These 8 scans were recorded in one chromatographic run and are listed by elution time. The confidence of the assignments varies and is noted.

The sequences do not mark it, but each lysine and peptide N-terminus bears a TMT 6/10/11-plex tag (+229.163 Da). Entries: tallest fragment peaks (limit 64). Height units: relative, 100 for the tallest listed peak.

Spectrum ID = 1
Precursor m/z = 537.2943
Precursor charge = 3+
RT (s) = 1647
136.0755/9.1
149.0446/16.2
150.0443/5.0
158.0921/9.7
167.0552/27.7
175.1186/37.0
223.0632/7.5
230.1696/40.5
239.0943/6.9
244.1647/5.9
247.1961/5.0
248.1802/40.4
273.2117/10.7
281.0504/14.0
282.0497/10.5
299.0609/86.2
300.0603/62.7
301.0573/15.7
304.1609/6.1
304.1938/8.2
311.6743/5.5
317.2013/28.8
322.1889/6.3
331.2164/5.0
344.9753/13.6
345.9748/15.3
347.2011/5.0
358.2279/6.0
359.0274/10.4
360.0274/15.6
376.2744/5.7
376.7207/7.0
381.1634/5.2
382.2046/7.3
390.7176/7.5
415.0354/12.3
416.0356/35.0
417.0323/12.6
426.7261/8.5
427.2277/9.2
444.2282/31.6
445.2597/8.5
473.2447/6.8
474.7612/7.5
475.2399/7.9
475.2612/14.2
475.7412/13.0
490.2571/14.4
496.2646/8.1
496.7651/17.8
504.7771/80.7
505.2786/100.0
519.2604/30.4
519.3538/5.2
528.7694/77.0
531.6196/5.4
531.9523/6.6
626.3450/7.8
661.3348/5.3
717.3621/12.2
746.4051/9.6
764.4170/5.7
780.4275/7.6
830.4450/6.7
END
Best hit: RQEHLNQTQAR [likely, 65%]
Peak identities: 175.1186 = y1; 475.2612 = y4; 717.3621 = y6; 830.4450 = y7; 322.1889 = b3++; 780.4275 = b4; 390.7176 = b4++; 158.0921 = y1-NH3; 475.7412 = y8-NH3++; 626.3450 = b3-NH3; 382.2046 = b4-NH3++; 531.6196 = p-NH3+++; 230.1696 = tag ion; 531.9523 = p-NH3+++ 13C

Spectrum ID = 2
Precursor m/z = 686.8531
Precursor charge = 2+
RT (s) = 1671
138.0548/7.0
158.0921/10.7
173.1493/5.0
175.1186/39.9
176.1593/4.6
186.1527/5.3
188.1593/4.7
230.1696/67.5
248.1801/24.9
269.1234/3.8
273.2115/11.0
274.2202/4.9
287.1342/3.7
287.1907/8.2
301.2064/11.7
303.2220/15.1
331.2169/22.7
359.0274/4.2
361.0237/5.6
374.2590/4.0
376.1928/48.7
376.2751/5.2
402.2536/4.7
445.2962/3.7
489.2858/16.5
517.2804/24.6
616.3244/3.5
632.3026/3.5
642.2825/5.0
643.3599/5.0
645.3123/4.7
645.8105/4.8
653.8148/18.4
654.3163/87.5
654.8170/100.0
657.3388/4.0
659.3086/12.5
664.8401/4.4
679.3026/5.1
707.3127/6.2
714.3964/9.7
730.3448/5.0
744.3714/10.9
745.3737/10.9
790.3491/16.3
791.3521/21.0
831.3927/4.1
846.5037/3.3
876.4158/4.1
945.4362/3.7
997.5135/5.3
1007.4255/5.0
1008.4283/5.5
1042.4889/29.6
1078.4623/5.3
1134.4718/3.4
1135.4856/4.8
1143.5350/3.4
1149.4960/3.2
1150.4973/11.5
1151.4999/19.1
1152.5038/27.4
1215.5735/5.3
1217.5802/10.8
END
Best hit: TPNTAPADGSGR [near certain, 98%]
Mods: only the fixed ones | Monoisotopic mass: 1371.6945 Da | Precursor mass error: -2.1 ppm | From protein: Stac-like, isoform X (Stacl, A0A6M3QAK8)
Peak identities: 175.1186 = y1; 376.1928 = y4; 659.3086 = y7; 730.3448 = y8; 831.3927 = y9; 945.4362 = y10; 1042.4889 = y11; 331.2169 = b1; 643.3599 = b4; 714.3964 = b5; 997.5135 = b8; 158.0921 = y1-NH3; 642.2825 = y7-NH3; 303.2220 = a1; 269.1234 = NTA-H2O internal; 287.1342 = NTA internal; 230.1696 = tag ion

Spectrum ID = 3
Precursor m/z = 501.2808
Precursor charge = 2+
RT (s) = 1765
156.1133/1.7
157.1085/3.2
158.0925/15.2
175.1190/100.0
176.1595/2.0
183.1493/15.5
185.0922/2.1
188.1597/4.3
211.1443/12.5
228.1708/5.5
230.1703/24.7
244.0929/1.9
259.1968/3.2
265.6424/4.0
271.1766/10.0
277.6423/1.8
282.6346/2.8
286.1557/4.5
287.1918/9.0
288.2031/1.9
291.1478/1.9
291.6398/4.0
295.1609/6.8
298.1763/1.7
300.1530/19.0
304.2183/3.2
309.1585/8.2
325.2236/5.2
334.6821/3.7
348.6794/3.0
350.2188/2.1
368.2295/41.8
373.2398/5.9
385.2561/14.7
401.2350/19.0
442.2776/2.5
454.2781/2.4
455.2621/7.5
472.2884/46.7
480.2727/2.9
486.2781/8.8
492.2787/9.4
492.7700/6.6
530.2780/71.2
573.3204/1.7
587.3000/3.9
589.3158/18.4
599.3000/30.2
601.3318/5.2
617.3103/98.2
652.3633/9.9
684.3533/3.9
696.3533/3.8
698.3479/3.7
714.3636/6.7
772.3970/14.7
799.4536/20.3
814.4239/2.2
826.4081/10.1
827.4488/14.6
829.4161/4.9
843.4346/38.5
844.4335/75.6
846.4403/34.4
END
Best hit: GNESPLR [very likely, 95%]
Mods: only the fixed ones | Monoisotopic mass: 1000.5504 Da | Precursor mass error: -3.4 ppm | From protein: Chitinase-like protein Idgf2 (Idgf2, Q9V3D4)
Peak identities: 175.1190 = y1; 288.2031 = y2; 385.2561 = y3; 472.2884 = y4; 601.3318 = y5; 287.1918 = b1; 401.2350 = b2; 530.2780 = b3; 617.3103 = b4; 714.3636 = b5; 827.4488 = b6; 157.1085 = y1-H2O; 158.0925 = y1-NH3; 271.1766 = y2-NH3; 368.2295 = y3-NH3; 454.2781 = y4-H2O; 455.2621 = y4-NH3; 698.3479 = y6-NH3; 599.3000 = b4-H2O; 696.3533 = b5-H2O; 259.1968 = a1; 373.2398 = a2; 589.3158 = a4; 799.4536 = a6; 492.2787 = p-H2O++; 492.7700 = p-NH3++; 183.1493 = PL-CO internal; 185.0922 = SP internal; 211.1443 = PL internal; 244.0929 = NE internal; 298.1763 = SPL internal; 230.1703 = tag ion

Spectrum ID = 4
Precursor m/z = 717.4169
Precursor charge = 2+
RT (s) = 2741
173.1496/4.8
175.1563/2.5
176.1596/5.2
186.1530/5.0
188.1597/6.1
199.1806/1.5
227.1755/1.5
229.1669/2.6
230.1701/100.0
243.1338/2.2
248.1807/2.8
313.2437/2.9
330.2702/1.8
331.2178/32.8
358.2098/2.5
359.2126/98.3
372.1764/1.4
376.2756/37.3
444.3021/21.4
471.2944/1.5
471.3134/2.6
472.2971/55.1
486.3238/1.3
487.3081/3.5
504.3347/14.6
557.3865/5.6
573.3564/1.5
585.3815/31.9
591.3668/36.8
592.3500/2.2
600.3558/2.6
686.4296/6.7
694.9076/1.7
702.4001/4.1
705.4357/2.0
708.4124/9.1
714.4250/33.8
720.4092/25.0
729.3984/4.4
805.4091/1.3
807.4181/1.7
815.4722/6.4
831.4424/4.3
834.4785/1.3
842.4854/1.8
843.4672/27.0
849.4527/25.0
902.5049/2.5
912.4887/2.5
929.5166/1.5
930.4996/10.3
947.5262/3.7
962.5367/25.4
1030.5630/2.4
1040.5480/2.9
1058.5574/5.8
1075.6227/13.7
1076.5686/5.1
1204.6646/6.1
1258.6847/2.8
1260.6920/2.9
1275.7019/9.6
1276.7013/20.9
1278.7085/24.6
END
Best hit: EILEESQK [near certain, 99%]
Mods: only the fixed ones | Monoisotopic mass: 1432.8179 Da | Precursor mass error: +0.9 ppm | From protein: GH21490p (Dmel\CG6484, Q7K3P6)
Peak identities: 376.2756 = y1; 504.3347 = y2; 591.3668 = y3; 720.4092 = y4; 849.4527 = y5; 962.5367 = y6; 1075.6227 = y7; 359.2126 = b1; 472.2971 = b2; 585.3815 = b3; 714.4250 = b4; 843.4672 = b5; 930.4996 = b6; 1058.5574 = b7; 486.3238 = y2-H2O; 487.3081 = y2-NH3; 573.3564 = y3-H2O; 702.4001 = y4-H2O; 831.4424 = y5-H2O; 912.4887 = b6-H2O; 1040.5480 = b7-H2O; 331.2178 = a1; 444.3021 = a2; 557.3865 = a3; 686.4296 = a4; 815.4722 = a5; 902.5049 = a6; 1030.5630 = a7; 708.4124 = p-H2O++; 199.1806 = IL-CO internal; 227.1755 = IL internal; 243.1338 = LE internal; 372.1764 = LEE internal; 230.1701 = tag ion

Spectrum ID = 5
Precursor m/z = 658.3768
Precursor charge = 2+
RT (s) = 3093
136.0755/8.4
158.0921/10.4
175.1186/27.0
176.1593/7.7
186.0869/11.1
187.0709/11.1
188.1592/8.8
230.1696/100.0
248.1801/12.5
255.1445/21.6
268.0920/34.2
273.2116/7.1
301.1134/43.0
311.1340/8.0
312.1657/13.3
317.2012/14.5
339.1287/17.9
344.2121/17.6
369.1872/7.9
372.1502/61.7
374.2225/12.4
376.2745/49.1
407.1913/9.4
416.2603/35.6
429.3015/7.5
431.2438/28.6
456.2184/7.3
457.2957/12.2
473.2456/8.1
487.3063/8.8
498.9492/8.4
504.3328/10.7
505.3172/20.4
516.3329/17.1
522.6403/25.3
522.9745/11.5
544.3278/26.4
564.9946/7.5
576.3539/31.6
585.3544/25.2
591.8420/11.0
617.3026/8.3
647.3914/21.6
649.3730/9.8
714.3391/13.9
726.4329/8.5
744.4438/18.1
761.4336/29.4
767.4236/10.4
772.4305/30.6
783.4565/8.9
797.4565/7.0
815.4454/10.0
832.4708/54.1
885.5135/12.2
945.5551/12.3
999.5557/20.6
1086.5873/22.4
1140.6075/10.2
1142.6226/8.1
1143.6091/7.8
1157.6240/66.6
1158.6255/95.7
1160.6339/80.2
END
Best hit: SNILSVSGGPR [very likely, 90%]
Mods: only the fixed ones | Monoisotopic mass: 1314.7459 Da | Precursor mass error: -5.2 ppm | From protein: PDZ and LIM domain protein Zasp (Zasp52, A1ZA47)
Peak identities: 175.1186 = y1; 473.2456 = y5; 772.4305 = y8; 885.5135 = y9; 999.5557 = y10; 317.2012 = b1; 431.2438 = b2; 544.3278 = b3; 744.4438 = b5; 158.0921 = y1-NH3; 255.1445 = y2-NH3; 312.1657 = y3-NH3; 369.1872 = y4-NH3; 456.2184 = y5-NH3; 726.4329 = b5-H2O; 516.3329 = a3; 649.3730 = p-H2O++; 230.1696 = tag ion

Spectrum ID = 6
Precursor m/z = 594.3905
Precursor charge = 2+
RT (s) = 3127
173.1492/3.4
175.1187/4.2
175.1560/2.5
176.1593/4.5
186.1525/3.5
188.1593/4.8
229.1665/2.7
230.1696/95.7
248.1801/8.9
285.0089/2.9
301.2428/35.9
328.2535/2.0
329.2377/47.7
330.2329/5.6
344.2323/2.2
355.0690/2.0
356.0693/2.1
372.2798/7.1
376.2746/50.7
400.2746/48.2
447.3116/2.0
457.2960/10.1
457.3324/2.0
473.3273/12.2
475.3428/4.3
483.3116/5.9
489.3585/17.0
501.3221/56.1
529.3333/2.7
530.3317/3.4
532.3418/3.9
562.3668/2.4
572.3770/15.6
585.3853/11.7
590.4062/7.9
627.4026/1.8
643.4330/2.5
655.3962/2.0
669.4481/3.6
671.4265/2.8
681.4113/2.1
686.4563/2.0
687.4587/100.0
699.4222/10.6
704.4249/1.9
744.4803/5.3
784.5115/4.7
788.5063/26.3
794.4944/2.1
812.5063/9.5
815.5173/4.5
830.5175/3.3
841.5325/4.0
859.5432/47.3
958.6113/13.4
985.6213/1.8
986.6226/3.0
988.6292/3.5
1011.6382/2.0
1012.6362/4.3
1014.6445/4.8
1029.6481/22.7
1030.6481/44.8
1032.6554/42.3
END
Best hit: VATPTLK [very likely, 95%]
Mods: only the fixed ones | Monoisotopic mass: 1186.7691 Da | Precursor mass error: -2.2 ppm | From protein: Protein grainyhead (grh, P13002)
Peak identities: 376.2746 = y1; 489.3585 = y2; 590.4062 = y3; 687.4587 = y4; 344.2323 = y4++; 788.5063 = y5; 859.5432 = y6; 329.2377 = b1; 400.2746 = b2; 501.3221 = b3; 699.4222 = b5; 812.5063 = b6; 669.4481 = y4-H2O; 841.5325 = y6-H2O; 483.3116 = b3-H2O; 681.4113 = b5-H2O; 794.4944 = b6-H2O; 301.2428 = a1; 372.2798 = a2; 473.3273 = a3; 671.4265 = a5; 784.5115 = a6; 585.3853 = p-H2O++; 230.1696 = tag ion

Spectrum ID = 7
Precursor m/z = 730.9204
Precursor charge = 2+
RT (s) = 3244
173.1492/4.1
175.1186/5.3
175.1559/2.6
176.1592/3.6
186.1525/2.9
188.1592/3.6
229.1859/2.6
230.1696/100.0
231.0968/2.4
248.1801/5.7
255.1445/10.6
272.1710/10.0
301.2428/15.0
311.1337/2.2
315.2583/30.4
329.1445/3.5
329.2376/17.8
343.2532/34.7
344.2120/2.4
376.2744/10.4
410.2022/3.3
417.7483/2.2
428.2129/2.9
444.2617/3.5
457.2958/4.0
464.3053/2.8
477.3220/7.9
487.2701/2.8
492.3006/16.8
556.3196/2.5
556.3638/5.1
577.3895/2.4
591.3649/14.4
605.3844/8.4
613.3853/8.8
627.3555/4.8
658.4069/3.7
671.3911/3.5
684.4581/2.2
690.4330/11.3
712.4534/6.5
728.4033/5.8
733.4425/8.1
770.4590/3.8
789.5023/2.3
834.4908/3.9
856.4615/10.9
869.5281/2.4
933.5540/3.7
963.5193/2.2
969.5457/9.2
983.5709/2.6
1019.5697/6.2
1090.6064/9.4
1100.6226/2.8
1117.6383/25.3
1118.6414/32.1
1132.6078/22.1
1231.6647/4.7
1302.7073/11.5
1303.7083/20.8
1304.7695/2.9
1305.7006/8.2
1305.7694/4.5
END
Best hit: VYIQTAGGAVPR [near certain, 99%]
Mods: only the fixed ones | Monoisotopic mass: 1459.8350 Da | Precursor mass error: -6.0 ppm | From protein: Putative ATP-dependent RNA helicase DHX57 (Dmel\CG1582, Q9VZ55)
Peak identities: 175.1186 = y1; 272.1710 = y2; 556.3196 = y6; 627.3555 = y7; 728.4033 = y8; 856.4615 = y9; 969.5457 = y10; 1132.6078 = y11; 329.2376 = b1; 492.3006 = b2; 605.3844 = b3; 733.4425 = b4; 834.4908 = b5; 1019.5697 = b8; 1090.6064 = b9; 255.1445 = y2-NH3; 301.2428 = a1; 464.3053 = a2; 577.3895 = a3; 230.1696 = tag ion

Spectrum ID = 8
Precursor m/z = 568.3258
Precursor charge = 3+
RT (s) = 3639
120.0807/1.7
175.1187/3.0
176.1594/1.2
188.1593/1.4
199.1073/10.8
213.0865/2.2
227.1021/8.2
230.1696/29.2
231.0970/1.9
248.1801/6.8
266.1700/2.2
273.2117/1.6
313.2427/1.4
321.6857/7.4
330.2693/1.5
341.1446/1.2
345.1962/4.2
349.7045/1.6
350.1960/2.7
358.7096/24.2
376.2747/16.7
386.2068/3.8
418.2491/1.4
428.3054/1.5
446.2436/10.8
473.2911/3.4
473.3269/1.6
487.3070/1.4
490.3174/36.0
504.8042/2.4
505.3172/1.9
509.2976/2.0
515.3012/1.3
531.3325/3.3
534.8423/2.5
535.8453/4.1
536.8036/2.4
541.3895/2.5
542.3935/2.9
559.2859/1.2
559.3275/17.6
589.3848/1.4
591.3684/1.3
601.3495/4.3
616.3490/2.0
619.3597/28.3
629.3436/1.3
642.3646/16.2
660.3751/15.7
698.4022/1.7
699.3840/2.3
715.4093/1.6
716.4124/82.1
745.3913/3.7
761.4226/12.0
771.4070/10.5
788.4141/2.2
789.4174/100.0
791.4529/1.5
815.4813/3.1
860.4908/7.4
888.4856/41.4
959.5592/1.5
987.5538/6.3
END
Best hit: DTITEVVPENK [near certain, 99%]
Mods: only the fixed ones | Monoisotopic mass: 1701.9555 Da | Precursor mass error: +0.1 ppm
Peak identities: 376.2747 = y1; 490.3174 = y2; 619.3597 = y3; 716.4124 = y4; 358.7096 = y4++; 815.4813 = y5; 345.1962 = b1; 446.2436 = b2; 559.3275 = b3; 660.3751 = b4; 789.4174 = b5; 888.4856 = b6; 987.5538 = b7; 473.2911 = y2-NH3; 601.3495 = y3-H2O; 698.4022 = y4-H2O; 699.3840 = y4-NH3; 349.7045 = y4-H2O++; 350.1960 = y4-NH3++; 642.3646 = b4-H2O; 771.4070 = b5-H2O; 418.2491 = a2; 531.3325 = a3; 761.4226 = a5; 860.4908 = a6; 959.5592 = a7; 199.1073 = PE-CO internal; 213.0865 = TE-H2O internal; 227.1021 = PE internal; 231.0970 = TE internal; 341.1446 = PEN internal; 230.1696 = tag ion

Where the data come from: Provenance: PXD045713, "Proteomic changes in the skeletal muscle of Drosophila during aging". Sample: Drosophila melanogaster. Sample details: run type: fraction series; strain: w1118; material: thorax (skeletal muscle), male; mixed conditions: age 1 week and 8 weeks; fraction: 3. Cleavage enzyme: trypsin. Tandem mass spectra were obtained on Orbitrap Fusion by means of HCD fragmentation.